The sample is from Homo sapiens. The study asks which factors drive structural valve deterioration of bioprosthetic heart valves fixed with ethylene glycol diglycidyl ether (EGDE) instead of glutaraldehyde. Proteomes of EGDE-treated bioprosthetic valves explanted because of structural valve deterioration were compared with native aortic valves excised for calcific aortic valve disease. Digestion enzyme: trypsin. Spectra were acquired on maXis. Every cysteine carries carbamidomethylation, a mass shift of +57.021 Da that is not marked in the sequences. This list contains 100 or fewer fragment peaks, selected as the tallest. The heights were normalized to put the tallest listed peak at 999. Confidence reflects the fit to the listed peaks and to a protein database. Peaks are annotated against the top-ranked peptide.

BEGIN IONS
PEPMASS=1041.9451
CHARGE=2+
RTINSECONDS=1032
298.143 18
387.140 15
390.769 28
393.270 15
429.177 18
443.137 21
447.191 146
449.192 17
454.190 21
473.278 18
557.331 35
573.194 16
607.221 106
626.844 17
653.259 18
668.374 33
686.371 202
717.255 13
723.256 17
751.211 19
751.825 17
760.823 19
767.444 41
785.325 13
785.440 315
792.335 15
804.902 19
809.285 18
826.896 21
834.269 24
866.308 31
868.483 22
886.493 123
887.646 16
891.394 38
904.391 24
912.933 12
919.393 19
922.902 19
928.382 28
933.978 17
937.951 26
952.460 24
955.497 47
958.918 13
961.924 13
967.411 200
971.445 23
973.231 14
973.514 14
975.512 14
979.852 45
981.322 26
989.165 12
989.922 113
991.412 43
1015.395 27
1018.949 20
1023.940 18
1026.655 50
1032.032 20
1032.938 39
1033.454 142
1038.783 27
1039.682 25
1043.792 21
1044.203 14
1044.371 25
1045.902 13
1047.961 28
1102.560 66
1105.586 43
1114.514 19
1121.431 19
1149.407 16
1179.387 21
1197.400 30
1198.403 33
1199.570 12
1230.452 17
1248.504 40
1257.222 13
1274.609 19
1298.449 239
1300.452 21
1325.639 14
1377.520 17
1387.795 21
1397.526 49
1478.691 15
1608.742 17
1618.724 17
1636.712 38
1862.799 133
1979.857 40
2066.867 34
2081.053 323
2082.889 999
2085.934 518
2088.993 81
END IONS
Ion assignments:
  447.191 y4
  607.221 y5 +C
  809.285 y7 +SD
  866.308 y8 +G
  981.322 y9 +D
  1197.400 y11 +SE
  1298.449 y12 +T
  1397.526 y13 +V
  686.371 b6
  785.440 b7 +V
  886.493 b8 +T
  973.514 b9 +S
  1102.560 b10 +E
  1274.609 b12 +DG
  1636.712 b15 +SDC
  1862.799 b17 +PE
  967.411 b18++ +A
  429.177 y4-H2O
  1179.387 y11-H2O
  868.483 b8-H2O
  955.497 b9-H2O
  1199.570 b11-H2O
  922.902 b17-H2O++
  958.918 b18-NH3++
  1032.938 precursor-H2O++
  2082.889 precursor
  1198.403 y11 iso1
ID: EVTKEVVTSEDGSDCPEAM, 0.99
PTMs: only the fixed ones | Formula: C83H135N21O37S2 | Explained intensity: 53% | Bonds covered: 11 of 18 | Protein's organism: Homo sapiens | Residues whose order the peaks leave open: E1-V6, S13-D14, P16-E17